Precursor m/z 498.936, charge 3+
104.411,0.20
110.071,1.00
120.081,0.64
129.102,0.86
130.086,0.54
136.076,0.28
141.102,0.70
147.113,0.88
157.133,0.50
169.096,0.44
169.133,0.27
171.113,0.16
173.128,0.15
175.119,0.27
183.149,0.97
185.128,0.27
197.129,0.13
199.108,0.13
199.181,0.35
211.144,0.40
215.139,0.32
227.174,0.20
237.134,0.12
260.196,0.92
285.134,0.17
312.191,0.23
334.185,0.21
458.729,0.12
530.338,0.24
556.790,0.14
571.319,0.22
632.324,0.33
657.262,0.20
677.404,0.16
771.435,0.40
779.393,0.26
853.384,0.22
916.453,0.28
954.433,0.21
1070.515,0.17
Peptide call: APITPVHFGEADLK (firm, 99%)
Calculated monoisotopic mass: 1493.7878 Da
Bonds covered: 7 of 13
Taxon: Bordetella bronchiseptica
Observed mass: 1493.786 Da
Order not shown by the fragments: A1-P2, I3-T4, P5-V6, G9-D12
Peak identities:
| m/z | ion |
|---|---|
| 147.113 | y1 |
| 260.196 | y2 |
| 632.324 | y6 |
| 779.393 | y7 |
| 916.453 | y8 |
| 458.729 | y8++ |
| 556.790 | y10++ |
| 169.096 | b2 |
| 129.102 | y1-H2O |
| 130.086 | y1-NH3 |
| 141.102 | a2 |
| 169.133 | int(PV-CO) |
| 171.113 | int(TP-CO) |
| 183.149 | int(PI-CO) |
| 197.129 | int(PV) |
| 199.108 | int(TP) |
| 211.144 | int(PI) |
| 215.139 | int(IT) |
| 237.134 | int(VH) |
| 285.134 | int(HF) |
| 312.191 | int(PIT) |
| 334.185 | int(PVH) |
| 110.071 | imm(H) |
| 120.081 | imm(F) |

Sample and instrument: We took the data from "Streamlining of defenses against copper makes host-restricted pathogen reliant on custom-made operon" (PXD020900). Sample organism: Bordetella bronchiseptica. Experimental condition: material: cells; medium: Stainer-Scholte medium. Protein cleavage by trypsin. For these measurements the instrument was Q Exactive.